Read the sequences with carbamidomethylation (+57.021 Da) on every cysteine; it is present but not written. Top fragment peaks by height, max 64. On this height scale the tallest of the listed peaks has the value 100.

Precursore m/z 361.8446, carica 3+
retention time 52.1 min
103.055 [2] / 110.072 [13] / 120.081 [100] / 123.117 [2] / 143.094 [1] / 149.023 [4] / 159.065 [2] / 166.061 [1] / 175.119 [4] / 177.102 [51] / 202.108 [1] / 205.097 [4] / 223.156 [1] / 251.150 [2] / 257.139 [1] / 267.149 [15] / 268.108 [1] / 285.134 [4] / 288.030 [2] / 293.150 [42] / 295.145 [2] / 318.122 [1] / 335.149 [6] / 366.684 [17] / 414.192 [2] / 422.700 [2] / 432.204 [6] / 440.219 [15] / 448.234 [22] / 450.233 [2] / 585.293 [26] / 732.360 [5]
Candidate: GFFFHLCR [0.99]
Share of listed intensity explained: 94%; Bonds covered: 6 of 7
Fragment assignments:
y1+ 175.119
y2+ 335.149
y3+ 448.234
y4+ 585.293
y4++ 293.150
y5+ 732.360
y5++ 366.684
y6++ 440.219
b2+ 205.097
y2-NH3+ 318.122
a2+ 177.102
int HL-CO 223.156
int HL 251.150
int FH-CO 257.139
int FF-CO 267.149
int FH 285.134
int FF 295.145
int FFH 432.204
H immonium 110.072
F immonium 120.081

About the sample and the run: The biological material was derived from Homo sapiens. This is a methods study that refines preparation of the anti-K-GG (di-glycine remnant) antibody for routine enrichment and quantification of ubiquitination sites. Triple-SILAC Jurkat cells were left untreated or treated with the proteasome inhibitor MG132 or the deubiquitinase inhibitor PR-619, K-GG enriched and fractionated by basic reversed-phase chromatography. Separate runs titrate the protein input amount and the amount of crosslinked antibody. The sample: strain: Jurkat; extract: K-GG peptide immunoprecipitation; method: SILAC triple labelling (light/medium/heavy), basic reversed-phase fractionation; fraction: basic reversed-phase fraction 2. Digestion of the proteins employed trypsin. MS/MS fragmentation: HCD.